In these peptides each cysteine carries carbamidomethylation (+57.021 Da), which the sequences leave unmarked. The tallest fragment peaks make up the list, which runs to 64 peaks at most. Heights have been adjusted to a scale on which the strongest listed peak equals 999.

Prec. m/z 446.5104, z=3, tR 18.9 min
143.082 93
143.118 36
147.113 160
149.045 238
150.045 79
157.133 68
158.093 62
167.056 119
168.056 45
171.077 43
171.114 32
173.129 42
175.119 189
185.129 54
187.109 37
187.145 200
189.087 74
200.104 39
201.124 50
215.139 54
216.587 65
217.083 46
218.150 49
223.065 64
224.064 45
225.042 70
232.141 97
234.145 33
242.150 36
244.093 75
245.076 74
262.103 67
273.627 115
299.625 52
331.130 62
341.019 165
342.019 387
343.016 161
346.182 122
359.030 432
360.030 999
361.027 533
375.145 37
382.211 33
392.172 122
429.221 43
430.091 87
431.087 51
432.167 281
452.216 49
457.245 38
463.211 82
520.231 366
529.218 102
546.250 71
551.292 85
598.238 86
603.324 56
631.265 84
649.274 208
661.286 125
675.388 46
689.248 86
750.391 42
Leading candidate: CRDPCEGACGR (prob. 99%)
Modified residues: only the fixed ones | Elemental formula: C48H80N20O19S3 | Matched intensity: 23% | Backbone bonds with an ion: 8 of 10 | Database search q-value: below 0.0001 | Taxon: Bombyx mori
Fragment assignments:
175.119	y1
232.141	y2
392.172	y3
463.211	y4
520.231	y5
649.274	y6
432.167	b3
216.587	b3++
529.218	b4
689.248	b5
158.093	y1-NH3
375.145	y3-NH3
631.265	y6-H2O

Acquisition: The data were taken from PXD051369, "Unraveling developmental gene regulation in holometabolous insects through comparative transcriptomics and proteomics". Sample organism: Bombyx mori. Experimental condition: material: whole animal; time: pupa, day 3 post-pupation; stage: pupa. The digestion used trypsin. Recorded with HCD fragmentation (instrument: Orbitrap Exploris 480).